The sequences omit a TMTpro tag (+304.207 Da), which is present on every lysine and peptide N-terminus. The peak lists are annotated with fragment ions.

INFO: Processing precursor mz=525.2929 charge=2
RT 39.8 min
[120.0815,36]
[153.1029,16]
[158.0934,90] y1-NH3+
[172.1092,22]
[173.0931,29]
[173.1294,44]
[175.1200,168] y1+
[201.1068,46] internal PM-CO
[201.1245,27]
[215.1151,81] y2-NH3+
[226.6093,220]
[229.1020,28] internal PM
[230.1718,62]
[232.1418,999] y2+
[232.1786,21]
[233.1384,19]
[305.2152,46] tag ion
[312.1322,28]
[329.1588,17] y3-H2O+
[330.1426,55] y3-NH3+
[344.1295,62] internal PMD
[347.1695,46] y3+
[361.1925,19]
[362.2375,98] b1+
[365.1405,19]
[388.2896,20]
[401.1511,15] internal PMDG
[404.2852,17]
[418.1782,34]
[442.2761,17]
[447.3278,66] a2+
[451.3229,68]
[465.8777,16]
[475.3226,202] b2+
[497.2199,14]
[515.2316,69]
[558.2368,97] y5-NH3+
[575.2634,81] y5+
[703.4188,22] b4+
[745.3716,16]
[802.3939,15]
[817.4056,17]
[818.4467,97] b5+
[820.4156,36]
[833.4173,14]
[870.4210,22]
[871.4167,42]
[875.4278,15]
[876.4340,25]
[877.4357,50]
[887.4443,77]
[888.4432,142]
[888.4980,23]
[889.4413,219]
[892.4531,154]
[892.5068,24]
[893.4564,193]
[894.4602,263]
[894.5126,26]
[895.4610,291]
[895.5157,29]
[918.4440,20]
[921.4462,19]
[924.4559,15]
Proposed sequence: GLPMDGR - 98%
Modified residues: only the fixed ones | Chemical formula: C38[13C]7H77N11[15N]2O13S | Error: +5.0 ppm | Intensity explained: 47% | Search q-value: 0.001 | Source protein: Cleavage stimulation factor subunit 2 tau variant (Cstf2t, Q8C7E9) | Position in protein: 414-420 | Organism: Mus musculus | Neutral mass: 1048.571 Da

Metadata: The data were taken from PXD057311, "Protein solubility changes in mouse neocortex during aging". The biological source of the sample is Mus musculus. Experimental condition: run type: fraction series; material: neocortex; fraction: basic pH fraction 64. For digestion, trypsin was used. Mass spectrometer Orbitrap Exploris 480, fragmentation HCD.